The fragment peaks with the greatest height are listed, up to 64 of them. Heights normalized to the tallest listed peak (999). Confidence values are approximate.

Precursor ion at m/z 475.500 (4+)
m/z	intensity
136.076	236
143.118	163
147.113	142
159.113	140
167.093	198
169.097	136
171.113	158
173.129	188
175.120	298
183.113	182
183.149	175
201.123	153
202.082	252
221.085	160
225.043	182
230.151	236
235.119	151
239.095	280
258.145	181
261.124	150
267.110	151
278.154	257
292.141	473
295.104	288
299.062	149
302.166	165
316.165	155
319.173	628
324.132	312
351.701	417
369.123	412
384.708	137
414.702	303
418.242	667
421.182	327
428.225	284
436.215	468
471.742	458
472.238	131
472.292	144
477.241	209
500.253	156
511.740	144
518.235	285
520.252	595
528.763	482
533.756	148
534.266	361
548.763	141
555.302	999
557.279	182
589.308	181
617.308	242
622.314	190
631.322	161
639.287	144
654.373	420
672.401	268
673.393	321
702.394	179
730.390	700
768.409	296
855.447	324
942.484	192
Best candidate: (+57.02)-IPHEPVINSSNVHVGSR - tentative / IPH(+57.02)EPVINSSNVHVGSR - speculative / IPHE(+57.02)PVINSSNVHVGSR - speculative
From protein: Zinc finger protein 638 (ZNF638, Q14966)
Taxon: Homo sapiens
Fragment annotation (top candidate): a1 (143.12), b1 (171.11), y1 (175.12), int. NS (202.08), int. PH (235.12), int. HE (267.11), y5^2+ (278.15), b5^2+ (316.17), y3 (319.17), y7^2+ (384.71), y4 (418.24), y8^2+ (428.23), y9^2+ (471.74), y10-NH3^2+ (520.25), y10^2+ (528.76), b4 (534.27), y5 (555.30), b5 (631.32), y6 (654.37), a6 (702.39), b6 (730.39), y7 (768.41), y8 (855.45), y9 (942.48)

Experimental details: organism=Homo sapiens. Peptides were produced with trypsin as the protease. Peptides were fragmented with HCD and the spectra were recorded on Q Exactive.